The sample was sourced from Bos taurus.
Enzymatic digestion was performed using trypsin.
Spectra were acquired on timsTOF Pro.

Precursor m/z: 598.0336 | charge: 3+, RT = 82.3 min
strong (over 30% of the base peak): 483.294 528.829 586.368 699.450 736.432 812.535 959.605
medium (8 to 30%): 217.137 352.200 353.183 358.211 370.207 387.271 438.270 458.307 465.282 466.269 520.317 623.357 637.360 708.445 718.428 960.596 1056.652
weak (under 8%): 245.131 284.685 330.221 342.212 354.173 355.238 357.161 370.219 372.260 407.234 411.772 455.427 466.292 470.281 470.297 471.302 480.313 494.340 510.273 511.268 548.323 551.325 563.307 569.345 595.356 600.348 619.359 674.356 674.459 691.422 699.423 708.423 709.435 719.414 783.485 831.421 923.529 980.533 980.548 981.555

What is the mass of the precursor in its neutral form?
By the relation M = (m/z − 1.00728) × 3, M is 1791.079 Da.

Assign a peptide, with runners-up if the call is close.
QQLIPGVPFLLQALVR
Estimated confidence: 99%

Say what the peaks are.
y6 699.450 | y9++ 528.829 | y5 586.368 | y7 812.535 | b7 736.432 | y8 959.605 | b4 483.294 | y9 1056.652 | y4 458.307 | int. PFL 358.211 | b6 637.360 | b4-H2O 465.282 | b3 370.207 | b3-NH3 353.183 | b3-H2O 352.200 | y3 387.271 | b4-NH3 466.269 | b7-H2O 718.428 | y9-NH3++ 520.317 | b7-NH3 719.414 | y5-NH3 569.345 | b6-H2O 619.359 | y8++ 480.313 | b9 980.548 | a3 342.212

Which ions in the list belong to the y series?
y3, y4, y5, y6, y7, y8 and y9.

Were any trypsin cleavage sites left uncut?
No site was missed.